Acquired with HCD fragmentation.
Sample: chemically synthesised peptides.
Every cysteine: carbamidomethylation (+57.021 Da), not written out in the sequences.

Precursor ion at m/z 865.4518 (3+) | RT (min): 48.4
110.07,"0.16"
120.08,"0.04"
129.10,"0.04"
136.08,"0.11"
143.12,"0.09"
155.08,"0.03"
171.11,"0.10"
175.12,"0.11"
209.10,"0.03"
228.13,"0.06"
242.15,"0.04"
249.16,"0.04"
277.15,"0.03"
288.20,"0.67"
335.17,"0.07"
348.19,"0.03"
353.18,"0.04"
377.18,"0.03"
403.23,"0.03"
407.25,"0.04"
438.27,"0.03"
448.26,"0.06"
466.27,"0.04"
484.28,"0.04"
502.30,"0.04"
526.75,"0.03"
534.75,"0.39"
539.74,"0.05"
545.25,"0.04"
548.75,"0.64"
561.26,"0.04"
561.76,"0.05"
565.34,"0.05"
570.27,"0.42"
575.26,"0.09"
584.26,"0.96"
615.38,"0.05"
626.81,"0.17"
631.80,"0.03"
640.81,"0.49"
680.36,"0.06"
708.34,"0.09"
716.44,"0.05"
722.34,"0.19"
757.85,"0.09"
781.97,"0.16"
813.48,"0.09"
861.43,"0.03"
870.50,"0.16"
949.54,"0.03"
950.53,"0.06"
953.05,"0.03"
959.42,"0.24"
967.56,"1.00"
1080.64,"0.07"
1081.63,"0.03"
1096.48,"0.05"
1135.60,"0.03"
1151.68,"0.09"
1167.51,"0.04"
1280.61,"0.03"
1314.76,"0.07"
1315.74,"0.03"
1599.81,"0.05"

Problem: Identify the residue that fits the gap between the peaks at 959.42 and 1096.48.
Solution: The distance between the peaks is 137.06, which fits the residue mass of histidine (H), 137.06.

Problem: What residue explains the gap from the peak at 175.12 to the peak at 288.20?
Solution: The distance between the peaks is 113.08, which fits the residue mass of leucine or isoleucine (L/I), 113.08.

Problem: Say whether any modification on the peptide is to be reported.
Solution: No, none.

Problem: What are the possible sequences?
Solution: GLEDCRLDHALYALPGPTIVDLR
How sure: confident, 99%

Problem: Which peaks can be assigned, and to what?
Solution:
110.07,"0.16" [H immonium]
120.08,"0.04" [unknown]
129.10,"0.04" [unknown]
136.08,"0.11" [Y immonium]
143.12,"0.09" [a(2)]
155.08,"0.03" [PG internal]
171.11,"0.10" [b(2)]
175.12,"0.11" [y(1)]
209.10,"0.03" [HA internal]
228.13,"0.06" [unknown]
242.15,"0.04" [unknown]
249.16,"0.04" [LY-CO internal]
277.15,"0.03" [LY internal]
288.20,"0.67" [y(2)]
335.17,"0.07" [unknown]
348.19,"0.03" [ALY internal]
353.18,"0.04" [PGPT internal]
377.18,"0.03" [unknown]
403.23,"0.03" [y(3)]
407.25,"0.04" [y(7)++]
438.27,"0.03" [unknown]
448.26,"0.06" [unknown]
466.27,"0.04" [PGPTI internal]
484.28,"0.04" [y(9)++]
502.30,"0.04" [y(4)]
526.75,"0.03" [unknown]
534.75,"0.39" [unknown]
539.74,"0.05" [b(9)-H2O++]
545.25,"0.04" [DCRL internal]
548.75,"0.64" [b(9)++]
561.26,"0.04" [unknown]
561.76,"0.05" [unknown]
565.34,"0.05" [PGPTIV internal]
570.27,"0.42" [unknown]
575.26,"0.09" [b(10)-H2O++]
584.26,"0.96" [b(10)++]
615.38,"0.05" [y(5)]
626.81,"0.17" [unknown]
631.80,"0.03" [b(11)-H2O++]
640.81,"0.49" [b(11)++]
680.36,"0.06" [unknown]
708.34,"0.09" [unknown]
716.44,"0.05" [unknown]
722.34,"0.19" [b(12)++]
757.85,"0.09" [b(13)++]
781.97,"0.16" [unknown]
813.48,"0.09" [y(7)]
861.43,"0.03" [unknown]
870.50,"0.16" [y(8)]
949.54,"0.03" [y(9)-H2O]
950.53,"0.06" [y(9)-NH3]
953.05,"0.03" [unknown]
959.42,"0.24" [b(8)]
967.56,"1.00" [y(9)]
1080.64,"0.07" [y(10)]
1081.63,"0.03" [unknown]
1096.48,"0.05" [b(9)]
1135.60,"0.03" [unknown]
1151.68,"0.09" [y(11)]
1167.51,"0.04" [b(10)]
1280.61,"0.03" [b(11)]
1314.76,"0.07" [unknown]
1315.74,"0.03" [unknown]
1599.81,"0.05" [unknown]

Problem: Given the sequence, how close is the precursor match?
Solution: The error is +0.5 ppm, given a calculated m/z of 865.4514.

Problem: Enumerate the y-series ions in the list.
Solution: y1, y2, y3, y4, y5, y7, y8, y9, y10 and y11.

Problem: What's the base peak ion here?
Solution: Assignment for m/z 967.56: y(9), i.e. the last 9 residues (PGPTIVDLR), charge 1+.

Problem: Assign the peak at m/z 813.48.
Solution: Peak at m/z 813.48, assigned y(7): the last 7 residues (PTIVDLR), charge 1+.